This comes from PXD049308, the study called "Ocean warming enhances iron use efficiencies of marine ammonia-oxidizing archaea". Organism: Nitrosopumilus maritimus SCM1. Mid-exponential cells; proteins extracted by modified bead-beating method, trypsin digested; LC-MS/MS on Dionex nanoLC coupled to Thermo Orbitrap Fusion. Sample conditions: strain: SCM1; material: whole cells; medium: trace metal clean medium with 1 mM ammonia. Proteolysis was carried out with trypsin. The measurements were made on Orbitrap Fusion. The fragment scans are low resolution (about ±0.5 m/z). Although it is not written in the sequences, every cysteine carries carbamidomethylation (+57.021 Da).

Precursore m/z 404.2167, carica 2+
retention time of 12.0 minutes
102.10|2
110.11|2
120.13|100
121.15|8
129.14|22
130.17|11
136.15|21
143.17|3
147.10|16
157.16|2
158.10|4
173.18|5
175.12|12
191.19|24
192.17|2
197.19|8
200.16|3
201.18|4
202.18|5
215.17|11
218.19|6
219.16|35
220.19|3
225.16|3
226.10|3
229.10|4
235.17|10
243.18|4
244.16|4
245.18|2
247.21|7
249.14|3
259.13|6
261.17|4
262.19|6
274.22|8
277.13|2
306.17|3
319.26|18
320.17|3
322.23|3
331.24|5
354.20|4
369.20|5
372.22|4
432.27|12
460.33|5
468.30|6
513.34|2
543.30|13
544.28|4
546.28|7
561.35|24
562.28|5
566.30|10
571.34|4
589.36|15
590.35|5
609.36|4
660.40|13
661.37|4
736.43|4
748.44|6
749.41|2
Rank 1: FVEIGDK
Reliability: near certain, 99%
Modifications: none; Explained intensity: 34%; Backbone bonds with an ion: 6 of 6; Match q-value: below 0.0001; Source protein: Uncharacterized protein (Nmar_1445, A9A3S9)
What each peak is: 129.14 y1-H2O+; 147.10 y1+; 219.16 a2+; 229.10 b2-H2O+; 244.16 y2-H2O+; 247.21 b2+; 262.19 y2+; 319.26 y3+; 432.27 y4+; 543.30 y5-H2O+; 546.28 b5+; 561.35 y5+; 562.28 y5+ M+1; 660.40 y6+; 661.37 b6+